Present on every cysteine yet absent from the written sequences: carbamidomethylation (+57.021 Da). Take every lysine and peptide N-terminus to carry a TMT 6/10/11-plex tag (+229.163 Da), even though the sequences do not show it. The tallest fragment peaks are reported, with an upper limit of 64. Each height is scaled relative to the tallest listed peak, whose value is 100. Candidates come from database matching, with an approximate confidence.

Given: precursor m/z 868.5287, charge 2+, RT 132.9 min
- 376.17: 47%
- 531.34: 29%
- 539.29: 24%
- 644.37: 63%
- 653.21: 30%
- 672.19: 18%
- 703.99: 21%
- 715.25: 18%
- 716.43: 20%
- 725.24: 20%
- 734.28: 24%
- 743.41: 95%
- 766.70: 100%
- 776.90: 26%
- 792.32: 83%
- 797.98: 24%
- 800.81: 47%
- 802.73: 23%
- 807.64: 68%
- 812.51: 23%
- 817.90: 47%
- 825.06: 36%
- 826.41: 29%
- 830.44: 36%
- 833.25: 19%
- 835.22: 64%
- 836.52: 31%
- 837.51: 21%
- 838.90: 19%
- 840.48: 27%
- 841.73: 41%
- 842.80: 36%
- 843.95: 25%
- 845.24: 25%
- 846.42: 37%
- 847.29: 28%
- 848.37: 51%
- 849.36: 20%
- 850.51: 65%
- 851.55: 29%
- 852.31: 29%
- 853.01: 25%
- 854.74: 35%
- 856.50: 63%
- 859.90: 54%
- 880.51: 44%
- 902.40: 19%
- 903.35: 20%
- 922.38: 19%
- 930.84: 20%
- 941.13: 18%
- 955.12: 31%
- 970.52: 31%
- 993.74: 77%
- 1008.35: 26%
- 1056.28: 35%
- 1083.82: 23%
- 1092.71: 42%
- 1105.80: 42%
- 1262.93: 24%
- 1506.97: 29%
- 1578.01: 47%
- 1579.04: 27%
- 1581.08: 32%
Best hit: PFGLVINLNYK (0.99)
PTMs: only the fixed ones
Chemical formula: C78[13C]8H136N16[15N]2O19
Monoisotopic mass: 1735.0438 Da
Intensity explained: 28%
Bonds covered: 9 of 10
Source protein: Translocon-associated protein subunit alpha (SSR1, P43307)
Species: Homo sapiens
Precursor neutral mass: 1735.043 Da
Assignments: 376.17 -> y1, 539.29 -> y2, 653.21 -> y3, 880.51 -> y5, 993.74 -> y6, 1092.71 -> y7, 1262.93 -> y9, 531.34 -> b3, 644.37 -> b4, 743.41 -> b5, 856.50 -> b6, 970.52 -> b7, 1083.82 -> b8, 859.90 -> prec-H2O++

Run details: This sample is of Homo sapiens origin. The sample: material: cells; health: high grade serous ovarian cancer; extract: acetyl-lysine peptide enrichment (acetylome); multiplexed conditions: cell line pairs (platinum-sensitive and resistant), carboplatin 8 h, 24 h or vehicle, plus bridge channel. Proteins were cut into peptides with trypsin. Mass spectrometer Orbitrap Fusion, fragmentation CID. MS2 resolution: low (0.5 m/z tolerance).